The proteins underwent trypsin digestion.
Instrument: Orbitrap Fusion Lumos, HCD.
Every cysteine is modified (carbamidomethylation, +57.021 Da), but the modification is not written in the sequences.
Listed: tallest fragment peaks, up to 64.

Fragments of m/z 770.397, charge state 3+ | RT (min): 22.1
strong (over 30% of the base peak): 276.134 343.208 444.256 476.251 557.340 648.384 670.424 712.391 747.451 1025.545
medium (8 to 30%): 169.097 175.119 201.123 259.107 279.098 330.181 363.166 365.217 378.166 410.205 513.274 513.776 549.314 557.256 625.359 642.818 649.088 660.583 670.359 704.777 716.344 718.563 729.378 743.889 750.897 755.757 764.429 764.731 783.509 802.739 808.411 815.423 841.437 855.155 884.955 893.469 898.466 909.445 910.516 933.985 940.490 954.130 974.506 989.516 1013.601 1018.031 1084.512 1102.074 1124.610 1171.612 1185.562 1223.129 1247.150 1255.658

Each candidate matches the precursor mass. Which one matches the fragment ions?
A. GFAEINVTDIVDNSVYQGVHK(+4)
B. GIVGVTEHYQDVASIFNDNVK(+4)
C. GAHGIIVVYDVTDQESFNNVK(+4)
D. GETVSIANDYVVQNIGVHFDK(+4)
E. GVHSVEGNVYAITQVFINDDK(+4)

Answer C: GAHGIIVVYDVTDQESFNNVK(+4). How many b and y ions does each candidate match? 1 for A, 1 for B, 13 for C, 0 for D and 0 for E.

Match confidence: 0.99
Fragment annotation:
internal VYD 378.166
y8-H2O++ 476.251
b10++ 513.274
b10++ isotope 513.776
b6 549.314
y5 625.359
y11++ 642.818
b7 648.384
y6 712.391
b8 747.451
y7 841.437
b9 910.516
b10 1025.545
y9 1084.512
b11 1124.610
y10 1185.562